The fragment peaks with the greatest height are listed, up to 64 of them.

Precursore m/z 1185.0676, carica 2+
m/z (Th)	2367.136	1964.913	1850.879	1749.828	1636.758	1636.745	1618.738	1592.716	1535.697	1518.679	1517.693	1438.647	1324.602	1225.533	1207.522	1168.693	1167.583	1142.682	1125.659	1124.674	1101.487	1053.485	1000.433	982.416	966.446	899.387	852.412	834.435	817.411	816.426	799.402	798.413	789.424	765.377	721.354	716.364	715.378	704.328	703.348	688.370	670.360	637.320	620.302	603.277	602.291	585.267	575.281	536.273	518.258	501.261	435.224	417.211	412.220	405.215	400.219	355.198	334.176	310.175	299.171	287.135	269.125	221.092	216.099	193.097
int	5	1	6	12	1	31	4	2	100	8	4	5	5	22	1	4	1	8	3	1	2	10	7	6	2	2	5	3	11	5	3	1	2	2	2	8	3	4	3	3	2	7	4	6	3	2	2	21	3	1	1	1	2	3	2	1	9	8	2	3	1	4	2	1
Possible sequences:
#1 GYIANTLTPNVGDSNSQTPEYK	weak, 60%
#2 GYLANTLTPNVGDSNSQTPEYK	weak, 40%
The sequence fits with Ile and with Leu.
Fragment matches for the leading candidate: {"y14": 1535.697, "y15": 1636.745, "y11": 1225.533, "y4": 536.273, "y16": 1749.828, "b8-NH3": 817.411, "y9": 1053.485, "b3": 334.176, "y14-NH3": 1518.679, "y2": 310.175, "b7-NH3": 716.364, "y5": 637.320, "b6-NH3": 603.277, "y17": 1850.879, "y12": 1324.602, "y13": 1438.647, "y7": 852.412, "b8-H2O": 816.426, "y14-H2O": 1517.693, "b6": 620.302, "y15-H2O": 1618.738, "b2": 221.092, "y4-H2O": 518.258, "b8": 834.435, "b4": 405.215, "b7-H2O": 715.378, "internal ANT": 287.135, "b6-H2O": 602.291, "y6": 765.377, "internal NT": 216.099, "y8": 966.446, "internal IANT": 400.219, "internal IAN": 299.171, "internal TPNV": 412.220, "y18": 1964.913, "a2": 193.097, "y11-H2O": 1207.522, "internal ANT-H2O": 269.125}

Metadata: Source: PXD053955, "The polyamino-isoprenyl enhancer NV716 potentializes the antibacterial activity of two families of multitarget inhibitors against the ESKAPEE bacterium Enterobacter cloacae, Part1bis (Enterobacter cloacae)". The material is from Enterobacter cloacae. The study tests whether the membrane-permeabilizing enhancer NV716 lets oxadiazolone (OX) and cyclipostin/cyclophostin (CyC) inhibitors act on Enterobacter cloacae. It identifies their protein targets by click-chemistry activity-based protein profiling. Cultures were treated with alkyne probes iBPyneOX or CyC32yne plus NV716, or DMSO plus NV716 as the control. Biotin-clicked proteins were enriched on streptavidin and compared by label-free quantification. The peptides come from proteins digested with trypsin. For these measurements the instrument was Q Exactive Plus. Note that fragments of known charge are reported as if singly charged.